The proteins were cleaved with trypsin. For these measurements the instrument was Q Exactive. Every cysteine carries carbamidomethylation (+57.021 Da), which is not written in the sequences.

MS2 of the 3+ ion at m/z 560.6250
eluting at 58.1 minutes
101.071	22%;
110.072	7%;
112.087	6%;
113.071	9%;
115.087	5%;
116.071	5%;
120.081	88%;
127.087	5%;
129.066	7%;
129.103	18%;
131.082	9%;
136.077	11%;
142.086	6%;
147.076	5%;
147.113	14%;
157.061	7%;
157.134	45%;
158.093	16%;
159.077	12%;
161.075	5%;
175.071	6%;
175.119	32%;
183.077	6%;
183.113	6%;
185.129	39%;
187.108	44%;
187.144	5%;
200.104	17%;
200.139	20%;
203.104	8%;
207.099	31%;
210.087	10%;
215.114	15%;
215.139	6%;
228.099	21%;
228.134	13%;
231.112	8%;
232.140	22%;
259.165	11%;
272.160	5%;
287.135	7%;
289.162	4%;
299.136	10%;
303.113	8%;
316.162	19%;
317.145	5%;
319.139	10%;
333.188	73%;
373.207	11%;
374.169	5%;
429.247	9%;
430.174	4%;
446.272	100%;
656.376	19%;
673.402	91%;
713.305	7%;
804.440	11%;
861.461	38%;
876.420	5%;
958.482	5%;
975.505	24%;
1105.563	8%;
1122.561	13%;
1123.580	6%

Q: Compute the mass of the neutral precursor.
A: 1678.853 Da, obtained as 3 × (m/z − 1.00728).

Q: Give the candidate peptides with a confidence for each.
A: IASSAQFNGMNLLTGR
Chance of being right: 0.99

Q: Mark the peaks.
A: 101.071 Q immonium, 112.087 R-NH3 immonium, 120.081 F immonium, 131.082 AS-CO internal, 147.076 SS-CO internal, 157.061 SS-H2O internal, 157.134 a2+, 158.093 y1-NH3+, 159.077 AS internal, 175.071 SS internal, 175.119 y1+, 185.129 b2+, 187.144 LT-CO internal, 200.104 AQ internal, 200.139 NL-CO internal, 215.114 y2-NH3+, 215.139 LT internal, 228.134 NL internal, 232.140 y2+, 272.160 b3+, 287.135 SAQ internal, 303.113 NGM internal, 316.162 y3-NH3+, 317.145 ASSA internal, 319.139 FNG internal, 333.188 y3+, 374.169 SSAQ internal, 429.247 y4-NH3+, 446.272 y4+, 656.376 y6-NH3+, 673.402 y6+, 804.440 y7+, 861.461 y8+, 876.420 b9+, 958.482 y9-NH3+, 975.505 y9+

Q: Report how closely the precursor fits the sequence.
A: Calculation gives m/z 560.6226, hence an error of +4.2 ppm.

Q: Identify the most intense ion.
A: The ion at m/z 446.272 is y4+, corresponding to the last 4 residues (LTGR), charge 1+.